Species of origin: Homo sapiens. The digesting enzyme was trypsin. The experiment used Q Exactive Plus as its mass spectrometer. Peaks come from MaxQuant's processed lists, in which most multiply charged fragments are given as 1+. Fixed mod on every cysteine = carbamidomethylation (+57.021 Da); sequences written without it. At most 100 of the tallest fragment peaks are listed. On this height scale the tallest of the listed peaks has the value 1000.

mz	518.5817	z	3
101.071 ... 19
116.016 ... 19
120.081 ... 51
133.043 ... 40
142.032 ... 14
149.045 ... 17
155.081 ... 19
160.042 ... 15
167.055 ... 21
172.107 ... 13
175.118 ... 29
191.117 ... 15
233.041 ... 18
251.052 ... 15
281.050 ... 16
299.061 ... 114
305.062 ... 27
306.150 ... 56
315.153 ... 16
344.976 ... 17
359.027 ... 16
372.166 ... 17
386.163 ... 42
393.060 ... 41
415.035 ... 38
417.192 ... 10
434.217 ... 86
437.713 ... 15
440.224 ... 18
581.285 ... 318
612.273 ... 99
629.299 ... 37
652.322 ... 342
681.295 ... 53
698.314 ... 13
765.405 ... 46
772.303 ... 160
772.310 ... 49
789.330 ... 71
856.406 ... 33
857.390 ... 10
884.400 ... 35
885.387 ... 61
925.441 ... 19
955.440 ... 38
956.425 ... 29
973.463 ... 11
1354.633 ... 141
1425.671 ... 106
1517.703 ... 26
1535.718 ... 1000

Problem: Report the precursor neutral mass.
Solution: 1552.723 Da, where the mass equals 3 times (m/z − 1.00728).

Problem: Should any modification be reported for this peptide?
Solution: The answer is no.

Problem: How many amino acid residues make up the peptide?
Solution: Its length is 13 residues.

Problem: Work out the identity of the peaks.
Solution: 175.12 (y1 +R) | 434.22 (y3 +QM) | 581.29 (y4 +F) | 652.32 (y5 +A) | 765.41 (y6 +L) | 925.44 (y7 +C) | 1354.63 (y11) | 1425.67 (y12 +A) | 629.30 (b6) | 315.15 (b6++) | 789.33 (b7 +C) | 417.19 (y3-NH3) | 440.22 (b4-NH3) | 612.27 (b6-NH3) | 306.15 (b6-H2O++) | 772.30 (b7-NH3) | 386.16 (b7-H2O++) | 884.40 (b8-H2O) | 885.39 (b8-NH3) | 955.44 (b9-H2O) | 956.43 (b9-NH3) | 101.07 (a1) | 172.11 (a2) | 120.08 (F immonium) | 133.04 (C(cam) immonium)

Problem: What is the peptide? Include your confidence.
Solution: QATRGDCLAFQMR (99%)

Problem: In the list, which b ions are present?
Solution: b6 and b7.

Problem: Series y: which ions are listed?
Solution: y1, y3, y4, y5, y6, y7, y11 and y12.

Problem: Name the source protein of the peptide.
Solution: ADP-ribosylation factor-like protein 6-interacting protein 4 (ARL6IP4, Q66PJ3), residues 220 to 232.

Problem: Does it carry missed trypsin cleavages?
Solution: The sequence shows 1: after R4.